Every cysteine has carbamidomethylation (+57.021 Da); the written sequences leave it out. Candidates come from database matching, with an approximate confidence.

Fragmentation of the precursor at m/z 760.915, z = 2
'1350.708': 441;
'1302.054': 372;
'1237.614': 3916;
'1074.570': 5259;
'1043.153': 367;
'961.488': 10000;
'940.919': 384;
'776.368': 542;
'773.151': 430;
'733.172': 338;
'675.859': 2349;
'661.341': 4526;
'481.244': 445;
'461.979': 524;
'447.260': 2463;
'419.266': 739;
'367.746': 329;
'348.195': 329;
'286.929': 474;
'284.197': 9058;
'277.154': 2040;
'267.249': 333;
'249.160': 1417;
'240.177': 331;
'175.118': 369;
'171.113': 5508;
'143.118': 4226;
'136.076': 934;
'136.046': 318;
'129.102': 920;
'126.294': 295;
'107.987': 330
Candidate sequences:
1) AVLYIGKDHFTTR - 99%
Modifications: none | Formula: C70H109N19O19 | Bonds covered: 7 of 12 | Species: Nitrososphaera viennensis | Measured neutral mass: 1519.815 Da | Stretches of unproven order: A1-V2, G6-K7, H9-T12
Ion assignments: 136.076 Y immonium, 143.118 a2, 171.113 b2, 175.118 y1, 249.160 int. LY-CO, 277.154 int. LY, 284.197 b3, 419.266 a4, 447.260 b4, 481.244 y8^2, 661.341 y5, 675.859 y11^2, 776.368 y6, 961.488 y8, 1074.570 y9, 1237.614 y10, 1350.708 y11

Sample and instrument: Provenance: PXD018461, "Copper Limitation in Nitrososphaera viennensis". Sample origin: Nitrososphaera viennensis EN76. Recorded for this sample: strain: EN76; material: cells; treatment: copper limitation (TETA chelator); time: 13 days; extract: TRIzol protein extract. Protease used: trypsin. The instrument was Q Exactive Plus. Multiply charged fragments may be listed at their singly charged m/z, since the data were charge-deconvoluted.